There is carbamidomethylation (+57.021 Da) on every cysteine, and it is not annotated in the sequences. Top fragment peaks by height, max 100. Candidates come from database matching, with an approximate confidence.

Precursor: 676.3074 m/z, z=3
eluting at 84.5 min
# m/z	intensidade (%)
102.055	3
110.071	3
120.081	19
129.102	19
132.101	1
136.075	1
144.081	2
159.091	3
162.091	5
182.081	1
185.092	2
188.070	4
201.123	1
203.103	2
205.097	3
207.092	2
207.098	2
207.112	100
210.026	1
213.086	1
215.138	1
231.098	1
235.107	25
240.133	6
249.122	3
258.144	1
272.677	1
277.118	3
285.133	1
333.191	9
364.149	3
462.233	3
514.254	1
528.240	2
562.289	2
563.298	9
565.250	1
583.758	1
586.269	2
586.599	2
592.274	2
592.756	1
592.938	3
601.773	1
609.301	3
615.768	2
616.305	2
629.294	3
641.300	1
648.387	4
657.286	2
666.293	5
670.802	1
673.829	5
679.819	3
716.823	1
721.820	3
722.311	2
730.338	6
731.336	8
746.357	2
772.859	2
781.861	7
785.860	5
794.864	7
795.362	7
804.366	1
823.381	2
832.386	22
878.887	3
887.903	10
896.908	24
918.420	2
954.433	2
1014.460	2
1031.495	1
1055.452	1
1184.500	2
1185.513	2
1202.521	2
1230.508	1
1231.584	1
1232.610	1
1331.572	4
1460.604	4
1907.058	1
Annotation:
a2: 207.112
b2: 235.107
y14++: 896.908
y13++: 832.386
imm(F): 120.081
y14-H2O++: 887.903
y2: 333.191
y11++: 731.336
y12++: 781.861
int(EK-H2O): 240.133
y10++: 673.829
imm(E): 102.055
int(FE): 277.118
imm(W): 159.091
b3: 364.149
imm(H): 110.071
int(FE-CO): 249.122
y4: 609.301
y1: 205.097
y3: 462.233
y5: 746.357
y4-NH3: 592.274
int(TT-H2O): 185.092
int(TT): 203.103
y13-H2O++: 823.381
y12-H2O++: 772.859
y7: 1031.495
int(ET-H2O): 213.086
int(ET): 231.098
int(SL): 201.123
int(HF): 285.133
int(EK): 258.144
Plausible peptides:
  SFETTDDSLREHFEKW 99%
Modifications: none
Molecular formula: C90H127N23O31
Monoisotopic mass: 2025.9068 Da
Backbone bonds with an ion: 11 of 15
Protein match: Heterogeneous nuclear ribonucleoprotein A3 (HNRNPA3, P51991)
Position in protein: 43-58
Organism: Homo sapiens
Precursor neutral mass: 2025.900 Da
Residues whose order the peaks leave open: S1-F2, D7-L9, R10-E11

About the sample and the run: Sample: Homo sapiens. Sarkosyl-insoluble filaments were extracted from cortex of individuals with FTLD-TDP Type C and analysed by chymotryptic peptide mass spectrometry. The aim was to identify the proteins that make up the filaments, including ANXA11 together with TDP-43. Runs are STAGE-tip peptide fractions from two individuals. Conditions of this sample: material: prefrontal cortex, sarkosyl-insoluble filament extract; clinical group: FTLD-TDP type C; extract: sarkosyl-insoluble, chymotrypsin digest; fraction: 5. Enzyme used for proteolysis: chymotrypsin. Instrument: Q Exactive Plus; fragmentation: HCD.